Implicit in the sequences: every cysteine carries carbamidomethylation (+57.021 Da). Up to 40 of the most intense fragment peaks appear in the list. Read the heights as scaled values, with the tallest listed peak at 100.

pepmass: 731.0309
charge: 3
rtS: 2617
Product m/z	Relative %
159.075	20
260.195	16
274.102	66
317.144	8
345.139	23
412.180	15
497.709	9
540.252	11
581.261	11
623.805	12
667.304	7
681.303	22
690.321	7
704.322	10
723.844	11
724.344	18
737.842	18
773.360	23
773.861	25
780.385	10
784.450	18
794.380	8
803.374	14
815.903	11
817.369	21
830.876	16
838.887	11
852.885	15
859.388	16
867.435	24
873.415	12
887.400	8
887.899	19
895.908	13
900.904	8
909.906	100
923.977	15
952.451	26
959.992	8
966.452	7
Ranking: {"TGDALAELGQLATQPEANIIK, carrying a calcium ion in place of two protons (+37.947 Da) at an undetermined site": "40%", "something unlisted": "60%"}
Matched peaks: 260.195 is y2 | 784.450 is y7 | 867.435 is y16++ | 923.977 is y17++ | 159.075 is b2 | 274.102 is b3 | 345.139 is b4 | 317.144 is a4 | 412.180 is int PEAN

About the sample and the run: The sample was sourced from Flavobacterium johnsoniae UW101. Sample conditions: strain: UW101; material: soluble fraction; extract: SDS-PAGE gel bands, trypsin digest. Digestion enzyme: trypsin. Mass spectrometer used: Orbitrap Fusion Lumos.